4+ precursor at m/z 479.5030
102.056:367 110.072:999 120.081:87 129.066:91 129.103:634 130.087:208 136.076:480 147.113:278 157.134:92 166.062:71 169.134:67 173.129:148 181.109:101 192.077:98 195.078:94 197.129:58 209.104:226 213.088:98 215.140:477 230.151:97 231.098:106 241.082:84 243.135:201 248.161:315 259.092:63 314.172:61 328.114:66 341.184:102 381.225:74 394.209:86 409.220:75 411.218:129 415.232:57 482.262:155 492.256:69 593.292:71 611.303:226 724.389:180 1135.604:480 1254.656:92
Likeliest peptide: LEESLAHPDKAIEAYTK (99%)
Formula: C85H135N21O29 | Monoisotopic mass: 1913.9735 Da | Error: +4.9 ppm | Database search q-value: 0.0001 | Source protein: Tetratricopeptide repeat-like domain-containing protein (HMPREF9195_00139, A0AA87NU22) | Neutral mass: 1913.983 Da
Fragment assignments:
m/z 102.056: immonium E
m/z 110.072: immonium H
m/z 129.103: y1-18
m/z 130.087: y1-17
m/z 136.076: immonium Y
m/z 147.113: y1
m/z 181.109: int(AH-28)
m/z 209.104: int(AH)
m/z 213.088: int(PD)
m/z 215.140: a2
m/z 230.151: y2-18
m/z 231.098: int(EE-28)
m/z 241.082: int(EE-18)
m/z 243.135: b2
m/z 248.161: y2
m/z 259.092: int(EE)
m/z 314.172: int(AIE)
m/z 341.184: int(PDK)
m/z 409.220: int(SLAH)
m/z 482.262: y4
m/z 593.292: y5-18
m/z 611.303: y5
m/z 724.389: y6
m/z 1135.604: y10
m/z 1254.656: y11-18

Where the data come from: Recorded for this sample: organism: Treponema sp. T19; material: cell pellet. Protease for the digest: trypsin. Note that the instrument was Q Exactive.